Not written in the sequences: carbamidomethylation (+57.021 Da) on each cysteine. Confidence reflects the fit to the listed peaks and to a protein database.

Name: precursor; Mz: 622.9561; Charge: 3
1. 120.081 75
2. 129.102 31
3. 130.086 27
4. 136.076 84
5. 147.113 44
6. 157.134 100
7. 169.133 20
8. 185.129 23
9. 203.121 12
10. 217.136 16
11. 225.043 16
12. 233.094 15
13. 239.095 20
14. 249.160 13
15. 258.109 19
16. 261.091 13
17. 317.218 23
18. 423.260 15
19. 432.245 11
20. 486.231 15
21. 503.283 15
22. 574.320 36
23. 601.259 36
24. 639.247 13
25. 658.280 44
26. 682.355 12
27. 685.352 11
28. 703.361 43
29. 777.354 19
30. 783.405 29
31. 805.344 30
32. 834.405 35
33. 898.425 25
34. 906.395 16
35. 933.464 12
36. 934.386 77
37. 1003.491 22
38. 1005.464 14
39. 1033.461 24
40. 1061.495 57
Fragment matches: 120.081: Imm-F; 129.102: y1-H2O+; 130.086: y1-NH3+; 147.113: y1+; 233.094: int. ME-CO; 258.109: int. AAD; 261.091: int. ME; 317.218: y3+; 432.245: y4+; 486.231: b4+; 503.283: y5+; 574.320: y6+; 601.259: b5+; 658.280: b6+; 685.352: y7-H2O+; 703.361: y7+; 777.354: a7+; 805.344: b7+; 834.405: y8+; 906.395: a8+; 933.464: y9+; 934.386: b8+; 1005.464: a9+; 1033.461: b9+
First choice: RAEEN(+0.98)GFEVMEAADAVK
Match probability: 0.99
Modifications: deamidation on N5
Formula: C78H123N21O30S
Theoretical neutral mass: 1865.8465 Da
Stretches of unproven order: R1-E4, A15-V16

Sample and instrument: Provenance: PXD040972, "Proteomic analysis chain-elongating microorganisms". Cell pellets lysed by bead beating in TEAB/NaDOC/B-PER, TCA precipitation, reduction, alkylation, trypsin digestion, HLB SPE; nanoLC C18 (EASY-nLC 1200) with Q Exactive Plus Orbitrap, DDA top 10, label-free quantification. enzyme=trypsin. The fragmentation method was HCD.